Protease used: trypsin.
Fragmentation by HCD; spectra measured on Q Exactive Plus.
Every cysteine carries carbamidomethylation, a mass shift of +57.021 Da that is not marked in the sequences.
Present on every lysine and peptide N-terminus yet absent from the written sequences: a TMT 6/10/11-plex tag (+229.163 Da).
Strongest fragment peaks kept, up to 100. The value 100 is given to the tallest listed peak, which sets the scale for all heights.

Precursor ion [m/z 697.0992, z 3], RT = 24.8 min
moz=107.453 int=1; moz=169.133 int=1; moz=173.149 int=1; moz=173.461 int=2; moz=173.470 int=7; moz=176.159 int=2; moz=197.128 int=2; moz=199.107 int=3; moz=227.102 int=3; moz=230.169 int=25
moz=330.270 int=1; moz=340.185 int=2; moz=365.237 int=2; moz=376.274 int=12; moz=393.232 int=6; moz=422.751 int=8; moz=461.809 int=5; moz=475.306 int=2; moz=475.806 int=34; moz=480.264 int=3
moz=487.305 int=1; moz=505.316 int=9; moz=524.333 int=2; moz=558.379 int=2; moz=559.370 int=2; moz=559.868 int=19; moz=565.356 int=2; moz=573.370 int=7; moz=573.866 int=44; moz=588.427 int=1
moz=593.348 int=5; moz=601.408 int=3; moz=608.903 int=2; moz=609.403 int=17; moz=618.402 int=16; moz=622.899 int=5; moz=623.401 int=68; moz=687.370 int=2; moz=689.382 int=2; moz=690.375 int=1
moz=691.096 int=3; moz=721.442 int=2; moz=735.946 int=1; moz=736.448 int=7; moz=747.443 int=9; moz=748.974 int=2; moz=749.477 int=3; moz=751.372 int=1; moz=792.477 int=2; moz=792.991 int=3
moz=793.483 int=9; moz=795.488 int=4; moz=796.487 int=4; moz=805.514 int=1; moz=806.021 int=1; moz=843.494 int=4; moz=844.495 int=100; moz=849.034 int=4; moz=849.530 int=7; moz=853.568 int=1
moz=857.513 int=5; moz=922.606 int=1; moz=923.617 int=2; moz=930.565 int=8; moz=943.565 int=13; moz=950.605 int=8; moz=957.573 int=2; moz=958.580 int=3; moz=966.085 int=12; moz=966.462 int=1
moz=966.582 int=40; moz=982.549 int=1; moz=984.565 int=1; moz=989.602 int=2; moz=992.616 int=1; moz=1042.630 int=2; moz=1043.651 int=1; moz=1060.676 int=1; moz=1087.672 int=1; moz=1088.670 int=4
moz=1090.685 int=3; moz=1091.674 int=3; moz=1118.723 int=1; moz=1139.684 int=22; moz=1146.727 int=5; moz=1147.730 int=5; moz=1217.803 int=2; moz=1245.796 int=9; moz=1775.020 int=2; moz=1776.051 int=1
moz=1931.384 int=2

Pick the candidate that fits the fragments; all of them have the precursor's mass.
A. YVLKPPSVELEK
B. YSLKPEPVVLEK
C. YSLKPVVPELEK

YSLKPVVPELEK, candidate C.

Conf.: 99%
Fragment assignments: 844.495: y5+, 623.401: b7++, 573.866: b6++, 475.806: b4++, 230.169: tag ion, 1139.684: y8+, 618.402: y3+, 943.565: y6+, 376.274: y1+, 1245.796: b7+, 747.443: y4+, 505.316: y2+, 950.605: b4+, 422.751: y5++, 736.448: b9++, 849.530: y11++ isotope, 393.232: b1+, 857.513: b11++, 1147.730: b6+ isotope, 593.348: b3+, 1146.727: b6+, 849.034: y11++, 749.477: y9++ isotope, 792.991: b10++, 227.102: internal-PE, 480.264: b2+, 691.096: parent-H2O+++, 199.107: internal-PE-CO, 524.333: b5++, 1042.630: y7+, 1217.803: a7+, 365.237: a1+, 197.128: internal-PV, 748.974: y9++, 558.379: internal-SLK, 340.185: internal-PEL, 565.356: a3+, 806.021: y10++ isotope, 1118.723: a6+, 805.514: y10++, 487.305: y2-H2O+, 922.606: a4+, 169.133: internal-PV-CO